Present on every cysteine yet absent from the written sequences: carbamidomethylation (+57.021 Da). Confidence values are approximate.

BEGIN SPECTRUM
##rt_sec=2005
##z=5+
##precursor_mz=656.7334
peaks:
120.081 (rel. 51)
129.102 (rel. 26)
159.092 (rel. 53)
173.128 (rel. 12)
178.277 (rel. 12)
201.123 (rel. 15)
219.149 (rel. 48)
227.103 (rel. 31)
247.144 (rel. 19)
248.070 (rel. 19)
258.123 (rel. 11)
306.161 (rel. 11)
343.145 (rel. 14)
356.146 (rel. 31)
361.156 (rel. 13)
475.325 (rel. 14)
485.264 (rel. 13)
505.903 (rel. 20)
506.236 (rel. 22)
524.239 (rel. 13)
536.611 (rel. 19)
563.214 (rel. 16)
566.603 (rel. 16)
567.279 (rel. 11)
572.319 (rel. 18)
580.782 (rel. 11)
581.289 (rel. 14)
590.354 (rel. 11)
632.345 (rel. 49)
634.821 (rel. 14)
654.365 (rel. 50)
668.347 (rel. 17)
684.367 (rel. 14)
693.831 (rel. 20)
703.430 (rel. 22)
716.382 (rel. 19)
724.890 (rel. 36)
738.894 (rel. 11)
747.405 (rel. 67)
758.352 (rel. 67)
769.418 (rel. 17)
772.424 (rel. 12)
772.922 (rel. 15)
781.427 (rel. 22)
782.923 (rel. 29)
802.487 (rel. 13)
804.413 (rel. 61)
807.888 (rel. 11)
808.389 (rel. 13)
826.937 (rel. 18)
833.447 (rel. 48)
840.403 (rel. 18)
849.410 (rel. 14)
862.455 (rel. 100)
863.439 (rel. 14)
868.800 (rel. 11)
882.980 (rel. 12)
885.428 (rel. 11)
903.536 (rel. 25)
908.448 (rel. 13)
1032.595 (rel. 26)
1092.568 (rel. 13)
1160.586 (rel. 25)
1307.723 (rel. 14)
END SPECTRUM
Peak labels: [(747.41, "y12^2"), (758.35, "b13^2"), (159.09, "W immonium"), (120.08, "F immonium"), (654.37, "y11^2"), (833.45, "y14^2"), (227.10, "internal PE"), (356.15, "internal PEE"), (782.92, "y13^2"), (129.10, "y1-18"), (1032.60, "y9"), (506.24, "b13^3 isotope"), (703.43, "y6"), (505.90, "b13^3"), (693.83, "b12^2"), (248.07, "b2"), (572.32, "y10-17^2"), (563.21, "b5"), (201.12, "internal SL"), (849.41, "b15-18^2"), (581.29, "b10^2 isotope"), (475.33, "y4"), (343.15, "b3-18"), (1307.72, "y11"), (485.26, "internal IPHH"), (808.39, "b14^2 isotope"), (524.24, "b9^2"), (361.16, "b3"), (173.13, "internal SL-28"), (882.98, "y15^2"), (738.89, "y12-17^2"), (580.78, "b10^2"), (590.35, "y5"), (807.89, "b14^2"), (258.12, "internal AW")]
Plausible peptides:
* CSLSDIPHHIPEEVTAWFQETVLDKSLK 0.99
Modified residues: only the fixed ones; Elemental formula: C147H227N37O46S; Error: +0.7 ppm; Source protein: Tudor domain-containing protein 6 (Tdrd6, P61407); Residues: 1102-1129

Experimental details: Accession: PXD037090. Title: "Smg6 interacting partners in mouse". Source species: Mus musculus. Experimental condition: material: chromatoid body from testis; genotype: control (Smg6 floxed, Ngn3-Cre negative); extract: DDX4 immunoprecipitation (chromatoid body isolation). Digestion: trypsin. Which instrument and fragmentation? LTQ Orbitrap Elite and HCD.